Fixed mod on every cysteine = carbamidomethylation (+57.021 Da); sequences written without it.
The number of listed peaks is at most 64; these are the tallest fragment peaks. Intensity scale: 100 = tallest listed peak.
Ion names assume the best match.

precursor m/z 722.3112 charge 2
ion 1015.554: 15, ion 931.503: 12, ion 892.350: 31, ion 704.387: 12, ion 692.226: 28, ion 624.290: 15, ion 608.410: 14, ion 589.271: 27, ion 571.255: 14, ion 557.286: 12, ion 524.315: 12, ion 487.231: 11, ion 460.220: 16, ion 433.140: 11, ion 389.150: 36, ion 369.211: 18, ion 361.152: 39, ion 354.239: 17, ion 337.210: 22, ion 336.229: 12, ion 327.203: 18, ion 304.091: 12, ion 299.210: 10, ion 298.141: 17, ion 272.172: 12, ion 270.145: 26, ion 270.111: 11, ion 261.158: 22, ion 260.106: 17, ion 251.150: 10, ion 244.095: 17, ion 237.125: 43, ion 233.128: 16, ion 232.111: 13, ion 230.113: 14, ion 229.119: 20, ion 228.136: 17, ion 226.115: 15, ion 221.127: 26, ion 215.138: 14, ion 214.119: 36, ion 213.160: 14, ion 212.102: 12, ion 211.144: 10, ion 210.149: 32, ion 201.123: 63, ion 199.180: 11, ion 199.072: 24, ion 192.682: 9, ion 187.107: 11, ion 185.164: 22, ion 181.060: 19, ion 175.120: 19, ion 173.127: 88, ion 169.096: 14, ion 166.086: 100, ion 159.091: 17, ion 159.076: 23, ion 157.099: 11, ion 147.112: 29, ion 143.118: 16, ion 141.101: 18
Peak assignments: y1 at 166.086 | a2 at 173.127 | b2 at 201.123 | y2 at 237.125 | b3 at 361.152 | int(CVE) at 389.150 | int(EMGD) at 433.140 | b4 at 460.220 | b5-H2O at 571.255 | b5 at 589.271 | b8 at 892.350
Likeliest peptide: TVCVEMGDVESAF (confidence 0.99)
Molecular formula: C60H94N14O23S2 | Calculated monoisotopic mass: 1442.6058 Da | Error: +1.4 ppm | Explained intensity: 35% | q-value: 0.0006 | Taxon: Homo sapiens | Order not shown by the fragments: T1-V2, M6-D8, V9-S11

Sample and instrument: Biological source: Homo sapiens. Sample conditions: material: spermatozoa; clinical group: healthy normozoospermic fertile. The protease used was trypsin. Acquisition instrument: Q Exactive HF.